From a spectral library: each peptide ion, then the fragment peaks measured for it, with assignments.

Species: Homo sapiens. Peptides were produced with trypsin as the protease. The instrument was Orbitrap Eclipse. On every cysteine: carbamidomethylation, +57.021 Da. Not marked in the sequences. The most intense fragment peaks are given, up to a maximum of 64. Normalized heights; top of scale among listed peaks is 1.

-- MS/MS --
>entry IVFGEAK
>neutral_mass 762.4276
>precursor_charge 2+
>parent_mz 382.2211
Mass;I;Annotation
72.080;0.30;imm V
73.351;0.02;
78.902;0.02;
84.080;0.05;imm K-NH3
86.096;0.54;imm L/I
86.176;0.02;
102.055;0.02;imm E
110.071;0.02;
111.481;0.02;
120.080;0.05;imm F
129.066;0.02;
129.102;0.19;y1-H2O
130.086;0.06;y1-NH3
136.075;0.11;
143.081;0.05;
143.117;0.02;
147.112;0.22;y1
157.134;0.02;
159.091;0.03;
175.119;0.04;
181.538;0.02;
185.164;1.00;a2
187.071;0.02;GE internal
197.128;0.09;
201.088;0.02;EA internal
205.096;0.03;FG internal
213.160;0.25;b2
215.140;0.02;
218.150;0.12;y2
219.149;0.02;
235.143;0.02;
242.150;0.30;
246.181;0.03;
256.166;0.13;
258.109;0.03;GEA internal
284.197;0.03;
285.175;0.02;
292.167;0.07;
310.177;0.57;
327.240;0.06;
329.186;0.03;y3-H2O
334.141;0.07;FGE internal
347.196;0.02;y3
355.235;0.07;
377.221;0.04;
404.216;0.06;y4
409.248;0.13;
415.167;0.02;
419.232;0.03;
446.272;0.02;
480.286;0.16;
483.330;0.02;
522.309;0.04;
551.320;0.71;
563.293;0.03;
650.343;0.14;y6
650.809;0.02;
664.410;0.35;
664.529;0.02;
Confidence: confident

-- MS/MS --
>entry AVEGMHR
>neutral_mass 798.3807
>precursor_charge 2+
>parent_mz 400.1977
Mass;I;Annotation
72.081;0.18;imm V
86.096;0.12;
110.071;0.12;imm H
115.385;0.03;
116.771;0.03;
119.614;0.03;
120.080;0.04;
129.102;0.06;
136.075;0.80;
143.118;0.88;a2
158.092;0.08;y1-NH3
167.763;0.03;
171.113;0.30;b2
175.119;0.35;y1
181.510;0.20;
201.123;0.06;
207.113;0.41;
229.133;0.03;
235.108;0.19;
235.680;0.03;
306.140;0.16;y5-H2O^2
312.179;0.12;y2
364.180;0.04;
409.166;0.07;
418.998;0.08;
443.220;0.06;y3
455.172;0.04;EGMH internal
464.229;0.16;
465.233;0.29;
466.228;0.10;
483.213;0.05;y4-NH3
500.241;0.49;y4
551.232;0.04;
563.299;0.22;
564.301;0.40;
594.246;0.05;
611.273;0.19;y5-H2O
612.268;0.05;
629.284;1.00;y5
634.335;0.11;
635.337;0.29;
701.406;0.04;
728.354;0.05;y6
Confidence: confident

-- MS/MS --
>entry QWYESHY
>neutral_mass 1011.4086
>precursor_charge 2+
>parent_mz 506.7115
Mass;I;Annotation
86.096;0.12;
101.071;0.05;a1
110.071;0.43;imm H
120.081;0.08;
130.065;0.15;
131.070;0.08;
133.085;0.12;
136.075;1.00;imm Y
147.113;0.06;
159.092;0.08;imm W
167.055;0.17;
175.119;0.07;
181.485;0.40;
182.081;0.08;y1
187.087;0.12;
225.099;0.22;SH internal
234.124;0.12;
262.120;0.06;
269.140;0.24;
270.124;0.65;
270.152;0.05;
280.107;0.09;
287.150;0.26;a2
293.115;0.07;YE internal
297.135;0.20;b2-H2O
298.119;0.18;b2-NH3
300.063;0.07;
301.059;0.14;
301.131;0.06;y2-H2O
315.145;0.05;b2
319.140;0.40;y2
336.132;0.09;ESH-H2O internal
349.643;0.09;y5^2
354.142;0.09;ESH internal
388.160;0.05;y3-H2O
393.173;0.41;
398.163;0.05;
406.173;0.47;y3
407.171;0.22;b6-H2O^2
416.175;0.18;b6^2
418.996;0.24;
419.997;0.59;
420.995;0.45;
434.170;0.07;
471.200;0.07;
488.700;0.06;
489.207;0.11;
497.708;0.89;precursor-H2O^2
497.783;0.06;
499.195;0.09;
517.206;0.37;y4-H2O
535.217;0.53;y4
581.268;0.11;
589.239;0.11;b4-H2O
658.265;0.18;
662.261;0.07;
676.272;0.23;b5-H2O
680.265;0.06;y5-H2O
698.280;0.92;y5
716.343;0.06;
751.375;0.28;
767.432;0.07;
829.432;0.05;
884.366;0.08;y6
Confidence: confident